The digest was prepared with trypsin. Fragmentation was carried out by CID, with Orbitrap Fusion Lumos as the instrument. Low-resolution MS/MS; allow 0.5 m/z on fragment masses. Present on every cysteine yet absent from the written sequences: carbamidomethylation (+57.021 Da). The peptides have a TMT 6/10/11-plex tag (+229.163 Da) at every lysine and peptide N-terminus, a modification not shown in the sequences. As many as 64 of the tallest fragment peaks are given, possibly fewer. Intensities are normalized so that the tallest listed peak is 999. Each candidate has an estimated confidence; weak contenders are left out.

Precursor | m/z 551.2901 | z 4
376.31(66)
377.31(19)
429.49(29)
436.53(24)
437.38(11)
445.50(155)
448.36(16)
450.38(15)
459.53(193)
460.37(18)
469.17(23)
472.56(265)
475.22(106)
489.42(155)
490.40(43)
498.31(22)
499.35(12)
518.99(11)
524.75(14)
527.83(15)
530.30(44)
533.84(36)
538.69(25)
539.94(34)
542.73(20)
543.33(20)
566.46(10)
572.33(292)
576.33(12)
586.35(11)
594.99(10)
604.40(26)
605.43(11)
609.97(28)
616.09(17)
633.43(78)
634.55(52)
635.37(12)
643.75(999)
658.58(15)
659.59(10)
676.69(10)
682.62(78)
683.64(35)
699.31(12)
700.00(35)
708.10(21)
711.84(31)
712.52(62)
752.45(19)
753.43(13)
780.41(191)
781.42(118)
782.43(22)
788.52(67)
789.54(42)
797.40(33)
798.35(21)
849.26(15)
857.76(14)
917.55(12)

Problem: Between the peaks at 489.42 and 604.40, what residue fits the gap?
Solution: The interval measures 114.98 and matches aspartate (D), residue mass 115.03.

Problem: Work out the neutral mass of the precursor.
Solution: 2201.131 Da, i.e. (m/z − 1.00728) × 4.

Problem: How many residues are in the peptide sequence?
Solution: Number of residues: 15.

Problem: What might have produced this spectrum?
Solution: MSQGFHPERDPSDLK
P(correct): 99%

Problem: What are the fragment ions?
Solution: {"376.31": "y1", "377.31": "y1 M+1", "459.53": "b6^2+", "472.56": "b10^3+", "475.22": "y10^3+", "489.42": "y2", "490.40": "y2 M+1", "530.30": "y7^2+", "572.33": "b8^2+", "604.40": "y3", "605.43": "y3 M+1", "633.43": "b4", "643.75": "y9^2+", "711.84": "y10^2+", "780.41": "b5", "781.42": "b5 M+1", "788.52": "y5", "789.54": "y5 M+1"}